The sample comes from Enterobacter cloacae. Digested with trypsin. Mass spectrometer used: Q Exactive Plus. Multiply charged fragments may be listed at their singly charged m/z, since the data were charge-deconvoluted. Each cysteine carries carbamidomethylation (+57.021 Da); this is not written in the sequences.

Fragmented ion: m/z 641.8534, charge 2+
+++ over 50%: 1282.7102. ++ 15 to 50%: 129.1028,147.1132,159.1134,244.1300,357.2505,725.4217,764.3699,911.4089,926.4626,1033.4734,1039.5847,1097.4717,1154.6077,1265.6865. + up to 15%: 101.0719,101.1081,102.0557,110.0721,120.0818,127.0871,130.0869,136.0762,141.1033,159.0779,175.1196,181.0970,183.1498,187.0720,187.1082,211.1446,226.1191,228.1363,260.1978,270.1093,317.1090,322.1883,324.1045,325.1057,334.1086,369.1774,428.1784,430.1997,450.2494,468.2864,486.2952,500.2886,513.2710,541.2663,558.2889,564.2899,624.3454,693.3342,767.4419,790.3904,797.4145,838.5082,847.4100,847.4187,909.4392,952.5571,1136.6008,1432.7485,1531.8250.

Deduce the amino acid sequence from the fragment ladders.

For the precursor at m/z 641.8534 in charge state 2+, the neutral mass is 1281.692 Da.

For the y series, read from the C-terminus and start from water plus a proton (19.018):
y1 147.1132: +128.0954 = K
y2 260.1978: +113.0846 = L/I
y3 357.2505: +97.0527 = P
y4 486.2952: +129.0447 = E
y 725.4217: +239.1265 = a gap that this step does not resolve
y 838.5082: +113.0865 = L/I
y 952.5571: +114.0489 = N
y 1039.5847: +87.0276 = S
y 1154.6077: +115.0230 = maybe D
What is left from the last y ion to MH+: 128.09 = K

The b-ion series, read from the N-terminus, with a start of 1.007 (one proton):
b2 244.1300: +243.1227 = maybe D + K, or R + S; order not shown
b 558.2889: +314.1589 = maybe K + W; order not shown
b 797.4145: +239.1256 = a gap that this step does not resolve
b 926.4626: +129.0481 = E
b 1136.6008: +210.1382 = maybe L/I + P; order not shown
Gap from the last b ion to MH+ - H2O: 128.09 = K

What the steps support is K[115.0230]SNL[239.1256]EPLK; they leave the rest open. Each L may be isoleucine.

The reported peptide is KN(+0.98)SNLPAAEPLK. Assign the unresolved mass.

115.0230 = N(+0.98) (calculated 115.027)
239.1256 = PAA (calculated 239.127)
Peptide mass: 1281.693 Da (calculated).

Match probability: 99%
What each peak is: 101.11 a1, 102.06 imm E, 129.10 y1-H2O, 130.09 y1-NH3, 147.11 y1, 226.12 b2-H2O, 244.13 b2, 260.20 y2, 317.11 N(+0.98)SN internal, 357.25 y3, 369.18 PAAE internal, 428.18 b4-NH3, 468.29 y4-H2O, 486.30 y4, 541.27 b5-NH3, 558.29 b5, 725.42 y7, 797.41 b8, 838.51 y8, 909.44 b9-NH3, 926.46 b9, 952.56 y9, 1039.58 y10, 1136.60 b11, 1154.61 y11, 1282.71 p